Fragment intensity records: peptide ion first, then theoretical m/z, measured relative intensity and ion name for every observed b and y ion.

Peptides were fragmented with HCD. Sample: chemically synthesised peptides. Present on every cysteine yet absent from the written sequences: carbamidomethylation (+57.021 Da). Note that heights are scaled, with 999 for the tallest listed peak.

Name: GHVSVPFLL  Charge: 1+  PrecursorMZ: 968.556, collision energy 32
195.088	923	b2
245.186	54	y2
294.156	999	b3
381.188	843	b4
480.257	461	b5
489.307	302	y4
577.309	40	b6
588.376	41	y5
724.378	40	b7
837.462	55	b8

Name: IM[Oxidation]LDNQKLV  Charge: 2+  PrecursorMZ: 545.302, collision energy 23
118.086	46	y1
231.170	251	y2
261.127	598	b2
359.265	88	y3
374.211	118	b3
430.221	294	b7 2+
486.763	999	b8 2+
488.760	170	y8 2+
489.238	94	b4
601.367	93	y5
603.281	44	b5
716.394	195	y6
731.339	234	b6
829.478	858	y7
859.434	379	b7
972.518	83	b8
976.513	202	y8

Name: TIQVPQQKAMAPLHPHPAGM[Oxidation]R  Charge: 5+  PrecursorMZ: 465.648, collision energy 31
175.119	280	y1
215.139	530	b2
274.136	323	y5 2+
342.666	74	y6 2+
343.198	79	b3
379.176	45	y3
391.192	553	y7 2+
450.213	164	y4
459.722	235	y8 2+
547.266	999	y5
564.790	543	y10 2+
595.971	63	y16 3+
600.309	337	y11 2+
628.322	774	y17 3+
661.345	78	y18 3+
665.829	162	y12 2+
684.325	196	y6
701.348	333	y13 2+
717.371	828	b20 3+
765.395	216	y14 2+
781.377	779	y7
829.424	144	y15 2+

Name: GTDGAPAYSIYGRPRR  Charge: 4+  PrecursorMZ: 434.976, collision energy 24
159.076	99	b2
175.119	25	y1
274.103	7	b3
321.201	7	y5 2+
331.125	3	b4
335.530	13	y8 3+
389.884	21	y9 3+
402.162	5	b5
402.733	32	y6 2+
413.563	7	y10 3+
445.914	999	y11 3+
459.275	31	y7 2+
469.593	56	y12 3+
488.600	102	y13 3+
502.791	121	y8 2+
526.943	179	y14 3+
584.323	136	y9 2+
619.841	92	y10 2+
668.368	457	y11 2+
703.886	11	y12 2+
732.397	5	y13 2+